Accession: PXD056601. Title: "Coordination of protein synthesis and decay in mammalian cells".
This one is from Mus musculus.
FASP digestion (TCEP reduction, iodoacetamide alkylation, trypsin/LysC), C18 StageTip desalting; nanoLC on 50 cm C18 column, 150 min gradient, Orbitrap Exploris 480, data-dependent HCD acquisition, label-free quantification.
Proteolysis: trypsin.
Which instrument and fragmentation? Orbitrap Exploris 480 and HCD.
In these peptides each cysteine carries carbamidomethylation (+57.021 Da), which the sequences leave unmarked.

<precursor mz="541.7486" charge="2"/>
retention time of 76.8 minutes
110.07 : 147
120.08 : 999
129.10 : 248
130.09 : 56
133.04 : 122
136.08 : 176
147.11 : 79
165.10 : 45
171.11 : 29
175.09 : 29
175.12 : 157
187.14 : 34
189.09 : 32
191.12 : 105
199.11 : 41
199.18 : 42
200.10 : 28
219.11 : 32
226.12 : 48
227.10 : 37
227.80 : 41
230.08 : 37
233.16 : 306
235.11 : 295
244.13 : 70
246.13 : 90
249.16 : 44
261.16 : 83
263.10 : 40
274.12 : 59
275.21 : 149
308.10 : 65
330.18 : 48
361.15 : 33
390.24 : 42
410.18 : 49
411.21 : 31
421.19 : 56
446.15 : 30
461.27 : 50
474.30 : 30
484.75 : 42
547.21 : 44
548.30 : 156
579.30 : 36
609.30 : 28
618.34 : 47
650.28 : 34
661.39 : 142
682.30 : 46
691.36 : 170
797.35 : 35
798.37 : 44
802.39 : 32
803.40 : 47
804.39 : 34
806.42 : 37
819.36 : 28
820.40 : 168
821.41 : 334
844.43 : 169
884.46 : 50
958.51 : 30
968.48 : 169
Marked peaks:
immonium F 120.08
immonium C(cam) 133.04
y1 175.12
a2 235.11
b2 263.10
y4 474.30
y6 691.36
y7-H2O 802.39
y7 820.40
Putative peptide: DFEGCSVLR [98%]
Precursor error: -3.3 ppm | Explained intensity: 33% | Bond coverage: 4 of 8 | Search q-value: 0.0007 | Precursor neutral mass: 1081.483 Da | Order not shown by the fragments: D1-F2, G4-C5, S6-L8